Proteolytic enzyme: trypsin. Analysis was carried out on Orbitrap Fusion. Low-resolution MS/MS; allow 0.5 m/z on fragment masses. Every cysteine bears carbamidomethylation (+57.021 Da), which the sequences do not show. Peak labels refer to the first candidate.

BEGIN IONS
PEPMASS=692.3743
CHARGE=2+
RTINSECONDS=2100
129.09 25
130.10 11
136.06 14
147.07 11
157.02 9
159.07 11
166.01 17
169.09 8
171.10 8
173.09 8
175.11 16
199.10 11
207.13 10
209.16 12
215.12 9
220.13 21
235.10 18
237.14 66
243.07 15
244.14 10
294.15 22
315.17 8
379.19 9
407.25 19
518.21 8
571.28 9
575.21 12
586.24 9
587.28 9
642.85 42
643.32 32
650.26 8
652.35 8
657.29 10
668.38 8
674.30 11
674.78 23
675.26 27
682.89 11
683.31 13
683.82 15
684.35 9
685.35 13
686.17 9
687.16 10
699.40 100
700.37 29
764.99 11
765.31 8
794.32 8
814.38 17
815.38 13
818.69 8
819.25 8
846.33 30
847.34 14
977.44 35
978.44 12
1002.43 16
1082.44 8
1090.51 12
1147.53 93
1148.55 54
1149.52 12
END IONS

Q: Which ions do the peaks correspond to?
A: 175.11 is y1 +R | 699.40 is y7 | 814.38 is y8 +D | 977.44 is y9 +Y | 1090.51 is y10 +I | 1147.53 is y11 +G | 642.85 is y12 2+ +H | 237.14 is b2 +VH | 294.15 is b3 +G | 407.25 is b4 +I | 685.35 is b6 +YD | 157.02 is y1-H2O | 668.38 is b6-NH3 | 765.31 is b7-NH3 | 209.16 is a2 | 379.19 is a4 | 657.29 is a6 | 683.31 is parent-H2O 2+ | 136.06 is Y immonium | 700.37 is y7 M+1 | 978.44 is y9 M+1 | 1148.55 is y11 M+1

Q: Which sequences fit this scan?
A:
- VHGIYDPAIGSVR [99%]

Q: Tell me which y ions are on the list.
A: y1, y7, y8, y9, y10, y11 and y12.